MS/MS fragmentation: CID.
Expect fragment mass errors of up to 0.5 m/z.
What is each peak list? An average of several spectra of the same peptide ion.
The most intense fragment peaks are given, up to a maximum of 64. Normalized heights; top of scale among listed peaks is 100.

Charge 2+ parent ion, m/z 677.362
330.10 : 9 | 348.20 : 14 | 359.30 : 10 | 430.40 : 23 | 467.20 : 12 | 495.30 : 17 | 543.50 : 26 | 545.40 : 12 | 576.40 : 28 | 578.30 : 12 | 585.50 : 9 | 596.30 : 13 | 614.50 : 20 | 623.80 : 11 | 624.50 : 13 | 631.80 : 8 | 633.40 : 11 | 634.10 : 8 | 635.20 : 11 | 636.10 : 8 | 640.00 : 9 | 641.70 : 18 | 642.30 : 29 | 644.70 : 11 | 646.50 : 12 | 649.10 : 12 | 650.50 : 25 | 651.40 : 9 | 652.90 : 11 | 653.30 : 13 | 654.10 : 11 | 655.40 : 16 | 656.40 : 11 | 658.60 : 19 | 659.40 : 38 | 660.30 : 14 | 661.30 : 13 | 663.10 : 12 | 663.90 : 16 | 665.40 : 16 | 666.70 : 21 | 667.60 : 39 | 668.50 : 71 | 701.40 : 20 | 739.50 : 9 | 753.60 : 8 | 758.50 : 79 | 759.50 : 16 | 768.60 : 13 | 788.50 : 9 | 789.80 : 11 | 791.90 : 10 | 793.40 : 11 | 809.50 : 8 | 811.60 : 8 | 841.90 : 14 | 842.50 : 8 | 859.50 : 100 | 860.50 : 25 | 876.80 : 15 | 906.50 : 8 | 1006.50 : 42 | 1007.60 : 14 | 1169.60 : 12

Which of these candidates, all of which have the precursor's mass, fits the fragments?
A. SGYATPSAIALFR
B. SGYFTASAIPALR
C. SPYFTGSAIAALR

C, SPYFTGSAIAALR. How many b and y ions match? 2 for A, 3 for B and 16 for C.

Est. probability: 99%
Matched peaks: 359.30 (y3); 430.40 (y4); 543.50 (y5); 614.50 (y6); 701.40 (y7); 758.50 (y8); 859.50 (y9); 1006.50 (y10); 1169.60 (y11); 585.50 (y11 2+); 634.10 (y12 2+); 348.20 (b3); 495.30 (b4); 596.30 (b5); 653.30 (b6); 811.60 (b8); 842.50 (y9-NH3); 330.10 (b3-H2O); 578.30 (b5-H2O); 793.40 (b8-H2O); 906.50 (b9-H2O); 467.20 (a4); 668.50 (parent-H2O 2+); 759.50 (y8 isotope); 860.50 (y9 isotope); 1007.60 (y10 isotope)